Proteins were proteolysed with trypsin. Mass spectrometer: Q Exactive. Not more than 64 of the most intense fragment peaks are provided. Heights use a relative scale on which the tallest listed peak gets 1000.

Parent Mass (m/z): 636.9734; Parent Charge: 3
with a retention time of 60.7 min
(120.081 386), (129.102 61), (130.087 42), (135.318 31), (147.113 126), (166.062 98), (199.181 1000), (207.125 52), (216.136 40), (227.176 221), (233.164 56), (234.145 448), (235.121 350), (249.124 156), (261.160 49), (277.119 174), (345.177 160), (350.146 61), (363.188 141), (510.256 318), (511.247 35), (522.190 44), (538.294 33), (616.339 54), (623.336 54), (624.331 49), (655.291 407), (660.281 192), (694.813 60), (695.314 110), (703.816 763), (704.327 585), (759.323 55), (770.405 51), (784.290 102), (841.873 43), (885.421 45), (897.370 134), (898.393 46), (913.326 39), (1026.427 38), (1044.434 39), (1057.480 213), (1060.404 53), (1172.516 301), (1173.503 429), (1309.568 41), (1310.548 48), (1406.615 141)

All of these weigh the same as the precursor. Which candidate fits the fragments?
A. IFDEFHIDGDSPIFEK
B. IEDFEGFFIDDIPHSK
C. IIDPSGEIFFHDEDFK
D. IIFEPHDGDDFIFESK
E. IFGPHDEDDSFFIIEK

IIFEPHDGDDFIFESK, option D.

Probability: 0.99
Fragment assignments: y1+ 147.113; y2+ 234.145; y3+ 363.188; y4+ 510.256; y5+ 623.336; y6+ 770.405; y7+ 885.421; y9+ 1057.480; y10+ 1172.516; y11+ 1309.568; y11++ 655.291; y12+ 1406.615; y12++ 703.816; y14++ 841.873; b2+ 227.176; y1-H2O+ 129.102; y1-NH3+ 130.087; y2-H2O+ 216.136; y3-H2O+ 345.177; y12-H2O++ 694.813; y12-NH3++ 695.314; y13-H2O++ 759.323; a2+ 199.181; int(PH-CO) 207.125; int(IF-CO) 233.164; int(PH) 235.121; int(FE-CO) 249.124; int(IF) 261.160; int(FE) 277.119; int(PHD) 350.146; immonium F 120.081